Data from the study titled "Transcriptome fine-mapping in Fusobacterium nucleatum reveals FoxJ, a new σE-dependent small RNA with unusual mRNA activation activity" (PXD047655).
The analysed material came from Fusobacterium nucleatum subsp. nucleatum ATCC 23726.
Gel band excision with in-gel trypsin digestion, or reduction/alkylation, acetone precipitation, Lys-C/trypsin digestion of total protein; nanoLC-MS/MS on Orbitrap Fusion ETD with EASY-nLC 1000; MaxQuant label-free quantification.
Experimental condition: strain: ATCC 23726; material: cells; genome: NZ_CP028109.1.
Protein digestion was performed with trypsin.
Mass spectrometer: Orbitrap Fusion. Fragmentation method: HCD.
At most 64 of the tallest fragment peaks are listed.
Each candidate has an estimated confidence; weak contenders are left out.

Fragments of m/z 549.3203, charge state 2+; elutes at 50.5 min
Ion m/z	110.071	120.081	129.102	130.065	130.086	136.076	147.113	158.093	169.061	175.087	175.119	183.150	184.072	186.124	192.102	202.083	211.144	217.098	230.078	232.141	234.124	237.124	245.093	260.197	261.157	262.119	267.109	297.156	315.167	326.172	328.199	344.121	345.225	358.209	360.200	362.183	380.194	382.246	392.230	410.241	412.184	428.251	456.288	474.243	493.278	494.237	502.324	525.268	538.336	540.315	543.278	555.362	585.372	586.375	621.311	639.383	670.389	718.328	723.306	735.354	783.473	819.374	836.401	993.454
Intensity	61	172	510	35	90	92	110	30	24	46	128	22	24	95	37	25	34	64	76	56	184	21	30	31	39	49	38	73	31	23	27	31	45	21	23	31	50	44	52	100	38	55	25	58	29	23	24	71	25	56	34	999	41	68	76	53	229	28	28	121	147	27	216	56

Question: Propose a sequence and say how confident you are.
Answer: EGKIDPIIGR 99%

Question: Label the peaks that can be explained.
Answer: y1+ at 175.119, y2+ at 232.141, y3+ at 345.225, y5+ at 555.362, y6+ at 670.389, y7+ at 783.473, y8++ at 456.288, b3+ at 315.167, b4+ at 428.251, b5+ at 543.278, y1-NH3+ at 158.093, y3-NH3+ at 328.199, y5-NH3+ at 538.336, b2-H2O+ at 169.061, b3-H2O+ at 297.156, b4-H2O+ at 410.241, b5-H2O+ at 525.268, prec-H2O++ at 540.315, internal-PI-CO at 183.150, internal-GK at 186.124, internal-PI at 211.144, internal-IDP at 326.172
Probable second peptide in the scan: NDNIHELIK [z=2] - y1+ at 147.113, b2+ at 230.078, y2+ at 260.197, b3+ at 344.121, y4+ at 502.324, y5+ at 639.383, b6+ at 723.306